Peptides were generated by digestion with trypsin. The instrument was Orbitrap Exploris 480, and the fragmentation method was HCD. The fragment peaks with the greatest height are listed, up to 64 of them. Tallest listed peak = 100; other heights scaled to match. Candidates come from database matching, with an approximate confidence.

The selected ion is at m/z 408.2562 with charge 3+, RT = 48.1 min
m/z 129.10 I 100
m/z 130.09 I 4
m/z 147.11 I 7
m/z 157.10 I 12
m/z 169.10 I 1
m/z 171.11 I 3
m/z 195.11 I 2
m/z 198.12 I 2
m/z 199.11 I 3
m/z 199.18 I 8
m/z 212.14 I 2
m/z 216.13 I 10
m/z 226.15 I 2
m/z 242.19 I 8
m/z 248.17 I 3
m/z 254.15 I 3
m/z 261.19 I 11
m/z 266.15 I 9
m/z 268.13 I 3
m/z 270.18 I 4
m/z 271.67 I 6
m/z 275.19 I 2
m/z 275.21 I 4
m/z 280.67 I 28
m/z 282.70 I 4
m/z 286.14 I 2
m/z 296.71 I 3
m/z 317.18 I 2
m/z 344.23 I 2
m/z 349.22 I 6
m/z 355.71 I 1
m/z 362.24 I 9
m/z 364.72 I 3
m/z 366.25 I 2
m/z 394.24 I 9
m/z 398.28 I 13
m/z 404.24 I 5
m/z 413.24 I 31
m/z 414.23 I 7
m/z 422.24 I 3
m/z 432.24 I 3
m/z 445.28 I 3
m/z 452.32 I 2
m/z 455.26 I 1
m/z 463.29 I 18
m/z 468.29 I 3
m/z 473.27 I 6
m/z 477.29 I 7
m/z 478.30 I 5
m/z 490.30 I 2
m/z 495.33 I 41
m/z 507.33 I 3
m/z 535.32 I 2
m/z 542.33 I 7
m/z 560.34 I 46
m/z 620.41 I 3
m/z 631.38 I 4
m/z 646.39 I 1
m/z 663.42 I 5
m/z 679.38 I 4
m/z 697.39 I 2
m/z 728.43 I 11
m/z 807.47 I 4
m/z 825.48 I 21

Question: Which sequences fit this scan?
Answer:
1. (+43.01)-LIKPPAPTSKK, 0.90

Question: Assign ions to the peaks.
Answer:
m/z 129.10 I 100 a1
m/z 130.09 I 4 y1-NH3
m/z 147.11 I 7 y1
m/z 157.10 I 12 b1
m/z 169.10 I 1 int(PA)
m/z 171.11 I 3 int(PT-CO)
m/z 195.11 I 2 int(PP)
m/z 198.12 I 2 int(SK-H2O)
m/z 199.11 I 3 int(PT)
m/z 199.18 I 8 unknown
m/z 212.14 I 2 unknown
m/z 216.13 I 10 int(SK)
m/z 226.15 I 2 int(KP)
m/z 242.19 I 8 a2
m/z 248.17 I 3 b4 2+
m/z 254.15 I 3 unknown
m/z 261.19 I 11 unknown
m/z 266.15 I 9 int(PPA)
m/z 268.13 I 3 int(PTS-H2O)
m/z 270.18 I 4 b2
m/z 271.67 I 6 y5-H2O 2+
m/z 275.19 I 2 unknown
m/z 275.21 I 4 y2
m/z 280.67 I 28 y5 2+
m/z 282.70 I 4 unknown
m/z 286.14 I 2 int(PTS)
m/z 296.71 I 3 unknown
m/z 317.18 I 2 int(TSK)
m/z 344.23 I 2 y3-H2O
m/z 349.22 I 6 unknown
m/z 355.71 I 1 y7-H2O 2+
m/z 362.24 I 9 y3
m/z 364.72 I 3 y7 2+
m/z 366.25 I 2 unknown
m/z 394.24 I 9 int(KPPA)
m/z 398.28 I 13 b3
m/z 404.24 I 5 y8-H2O 2+
m/z 413.24 I 31 y8 2+
m/z 414.23 I 7 int(PTSK)
m/z 422.24 I 3 unknown
m/z 432.24 I 3 unknown
m/z 445.28 I 3 y4-H2O
m/z 452.32 I 2 unknown
m/z 455.26 I 1 unknown
m/z 463.29 I 18 y4
m/z 468.29 I 3 y9-H2O 2+
m/z 473.27 I 6 unknown
m/z 477.29 I 7 y9 2+
m/z 478.30 I 5 b4-NH3
m/z 490.30 I 2 unknown
m/z 495.33 I 41 b4
m/z 507.33 I 3 unknown
m/z 535.32 I 2 unknown
m/z 542.33 I 7 y5-H2O
m/z 560.34 I 46 y5
m/z 620.41 I 3 unknown
m/z 631.38 I 4 y6
m/z 646.39 I 1 b6-NH3
m/z 663.42 I 5 b6
m/z 679.38 I 4 unknown
m/z 697.39 I 2 unknown
m/z 728.43 I 11 y7
m/z 807.47 I 4 y8-H2O
m/z 825.48 I 21 y8

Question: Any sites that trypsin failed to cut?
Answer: Yes, 1: after K10.

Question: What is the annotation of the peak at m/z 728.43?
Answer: Assignment for m/z 728.43: y7, i.e. the last 7 residues (PAPTSKK), charge 1+.

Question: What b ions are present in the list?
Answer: b1, b2, b3, b4 and b6.

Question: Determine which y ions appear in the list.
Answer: y1, y2, y3, y4, y5, y6, y7, y8 and y9.